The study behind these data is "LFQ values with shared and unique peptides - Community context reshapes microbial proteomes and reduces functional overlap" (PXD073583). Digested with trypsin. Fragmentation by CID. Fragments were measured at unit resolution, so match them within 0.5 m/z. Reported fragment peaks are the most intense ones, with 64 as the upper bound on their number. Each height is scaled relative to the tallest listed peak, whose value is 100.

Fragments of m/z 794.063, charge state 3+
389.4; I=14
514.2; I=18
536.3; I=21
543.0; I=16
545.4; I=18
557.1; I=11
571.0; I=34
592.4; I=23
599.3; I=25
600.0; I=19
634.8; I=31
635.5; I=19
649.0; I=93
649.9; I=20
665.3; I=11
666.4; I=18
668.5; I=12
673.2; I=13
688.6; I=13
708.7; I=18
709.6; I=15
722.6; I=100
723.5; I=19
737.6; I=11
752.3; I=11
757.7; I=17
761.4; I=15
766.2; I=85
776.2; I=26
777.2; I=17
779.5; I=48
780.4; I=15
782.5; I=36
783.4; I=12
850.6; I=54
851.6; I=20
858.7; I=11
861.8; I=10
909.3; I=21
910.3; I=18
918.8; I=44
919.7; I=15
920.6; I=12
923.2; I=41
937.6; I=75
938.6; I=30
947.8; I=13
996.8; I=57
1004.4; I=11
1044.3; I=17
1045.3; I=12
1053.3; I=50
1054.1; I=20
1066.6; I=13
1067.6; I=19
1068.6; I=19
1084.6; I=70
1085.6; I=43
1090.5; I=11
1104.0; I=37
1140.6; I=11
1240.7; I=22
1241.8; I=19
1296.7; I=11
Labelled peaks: {"y3 +LTR": 389.4, "y4 +F": 536.3, "y5 +E": 665.3, "y6 +N": 779.5, "y7 +A": 850.6, "y8 +S": 937.6, "y9 +F": 1084.6, "y9^2": 543.0, "y10^2 +V": 592.4, "y11 +G": 1240.7, "y17^2": 918.8, "b4": 545.4, "b10": 1140.6, "b10^2": 571.0, "b11^2 +G": 599.3, "b12 +V": 1296.7, "b12^2": 649.0, "b13^2 +F": 722.6, "b14^2 +S": 766.2, "b16^2 +AN": 858.7, "b17^2 +E": 923.2, "b18^2 +F": 996.8, "b19^2 +L": 1053.3, "b20^2 +T": 1104.0, "y9-H2O": 1066.6, "y9-NH3": 1067.6, "y6 iso1": 780.4, "y7 iso1": 851.6, "y8 iso1": 938.6, "y9 iso1": 1085.6, "y11 iso1": 1241.8}
First choice: FM[Oxidation]HIPGEQALGVFSANEFLTR (confidence 99%)
PTMs: oxidation on M2; Calculated mass: 2379.1682 Da; Matched intensity: 67%; Bond coverage: 12 of 20; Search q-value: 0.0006; From protein: Glutamate synthase (NADPH/NADH) small chain (SAMN02745229_00054, A0A1M5PPK3); Neutral mass: 2379.167 Da